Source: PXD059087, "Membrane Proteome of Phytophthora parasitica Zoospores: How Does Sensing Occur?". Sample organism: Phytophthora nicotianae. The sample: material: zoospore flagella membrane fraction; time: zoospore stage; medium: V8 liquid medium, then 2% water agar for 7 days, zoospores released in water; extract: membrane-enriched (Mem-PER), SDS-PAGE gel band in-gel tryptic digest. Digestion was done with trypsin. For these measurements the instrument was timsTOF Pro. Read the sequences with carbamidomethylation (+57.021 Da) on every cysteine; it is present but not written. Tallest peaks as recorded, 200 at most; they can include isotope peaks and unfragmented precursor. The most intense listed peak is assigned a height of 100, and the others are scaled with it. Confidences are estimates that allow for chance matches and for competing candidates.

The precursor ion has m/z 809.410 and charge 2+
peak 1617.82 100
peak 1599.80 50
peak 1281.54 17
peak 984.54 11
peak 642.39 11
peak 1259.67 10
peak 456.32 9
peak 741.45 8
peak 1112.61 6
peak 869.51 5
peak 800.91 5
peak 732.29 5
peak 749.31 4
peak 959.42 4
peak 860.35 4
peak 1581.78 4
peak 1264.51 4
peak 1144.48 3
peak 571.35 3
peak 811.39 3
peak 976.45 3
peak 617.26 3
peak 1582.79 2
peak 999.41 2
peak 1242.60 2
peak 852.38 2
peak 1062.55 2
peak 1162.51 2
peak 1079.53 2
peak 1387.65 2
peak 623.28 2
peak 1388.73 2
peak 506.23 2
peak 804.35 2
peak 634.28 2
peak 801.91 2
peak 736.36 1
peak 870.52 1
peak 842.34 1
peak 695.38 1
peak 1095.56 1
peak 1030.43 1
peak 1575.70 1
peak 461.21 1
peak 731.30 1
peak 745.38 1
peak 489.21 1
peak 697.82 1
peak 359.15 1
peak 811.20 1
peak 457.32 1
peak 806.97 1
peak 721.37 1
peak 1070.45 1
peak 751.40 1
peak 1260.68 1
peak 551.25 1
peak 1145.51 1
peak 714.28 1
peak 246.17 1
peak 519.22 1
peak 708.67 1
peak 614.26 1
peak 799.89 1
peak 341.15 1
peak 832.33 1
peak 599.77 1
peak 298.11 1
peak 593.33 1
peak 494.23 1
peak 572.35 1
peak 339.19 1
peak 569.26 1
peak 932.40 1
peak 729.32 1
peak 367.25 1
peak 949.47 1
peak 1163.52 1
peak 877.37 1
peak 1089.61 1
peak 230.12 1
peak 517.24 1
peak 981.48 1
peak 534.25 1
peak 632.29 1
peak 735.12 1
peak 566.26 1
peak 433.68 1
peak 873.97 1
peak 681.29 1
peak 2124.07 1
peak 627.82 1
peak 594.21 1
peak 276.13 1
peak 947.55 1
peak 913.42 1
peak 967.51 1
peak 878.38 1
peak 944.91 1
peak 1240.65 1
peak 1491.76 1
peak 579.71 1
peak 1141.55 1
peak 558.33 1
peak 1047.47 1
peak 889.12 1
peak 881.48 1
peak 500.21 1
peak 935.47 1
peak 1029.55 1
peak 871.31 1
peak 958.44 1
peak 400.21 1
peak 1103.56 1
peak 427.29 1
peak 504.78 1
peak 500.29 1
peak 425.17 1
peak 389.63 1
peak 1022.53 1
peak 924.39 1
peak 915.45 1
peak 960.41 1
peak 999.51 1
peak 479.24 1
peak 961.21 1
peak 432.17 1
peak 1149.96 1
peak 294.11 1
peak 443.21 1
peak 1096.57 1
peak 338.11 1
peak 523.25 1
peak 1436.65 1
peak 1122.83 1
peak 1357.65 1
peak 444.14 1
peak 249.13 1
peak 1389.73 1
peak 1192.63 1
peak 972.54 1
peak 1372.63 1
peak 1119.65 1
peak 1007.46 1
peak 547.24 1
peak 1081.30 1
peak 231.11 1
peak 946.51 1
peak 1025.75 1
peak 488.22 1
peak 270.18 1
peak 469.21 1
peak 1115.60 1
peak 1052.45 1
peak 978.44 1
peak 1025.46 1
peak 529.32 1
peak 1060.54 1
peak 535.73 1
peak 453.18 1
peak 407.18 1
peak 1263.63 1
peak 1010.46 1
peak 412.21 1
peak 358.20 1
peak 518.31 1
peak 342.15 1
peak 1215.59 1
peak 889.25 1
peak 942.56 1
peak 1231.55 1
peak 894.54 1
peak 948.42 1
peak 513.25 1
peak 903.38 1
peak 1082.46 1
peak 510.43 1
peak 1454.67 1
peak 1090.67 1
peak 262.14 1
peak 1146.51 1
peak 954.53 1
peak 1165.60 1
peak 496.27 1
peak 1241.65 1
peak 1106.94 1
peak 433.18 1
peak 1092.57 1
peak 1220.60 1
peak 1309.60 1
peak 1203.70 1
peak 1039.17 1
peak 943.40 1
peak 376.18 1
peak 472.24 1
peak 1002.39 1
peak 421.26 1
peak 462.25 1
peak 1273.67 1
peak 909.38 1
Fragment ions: 1617.82 prec+; 984.54 y9+; 642.39 y6+; 1259.67 y11+; 456.32 y4+; 741.45 y7+; 1112.61 y10+; 869.51 y8+; 800.91 prec-NH3++; 732.29 b6-NH3+; 749.31 b6+; 959.42 b8-NH3+; 860.35 b7-NH3+; 1144.48 b10-H2O+; 571.35 y5+; 976.45 b8+; 617.26 b5-NH3+; 1162.51 b10+; 1388.73 y12+; 506.23 b4+; 634.28 b5+; 870.52 y8+ isotope; 1095.56 y10-NH3+; 731.30 b6-H2O+; 745.38 y13++; 489.21 b4-NH3+; 359.15 b3+; 457.32 y4+ isotope; 1260.68 y11+ isotope; 519.22 internal FQDQ; 341.15 b3-H2O+; 572.35 y5+ isotope; 1163.52 b10+ isotope; 877.37 b7+; 230.12 b2+; 967.51 y9-NH3+; 878.38 b7+ isotope; 1047.47 b9+; 958.44 b8-H2O+; 1096.57 y10-NH3+ isotope; 1389.73 y12+ isotope; 1372.63 b12+; 488.22 b4-H2O+; 342.15 b3-H2O+ isotope; 1454.67 b13-NH3+
Peptide: QTEFQDQVADPLVK (99%)
PTMs: none; Intensity explained: 57%; Bonds covered: 11 of 13; Residues whose order the peaks leave open: P11-L12, V13-K14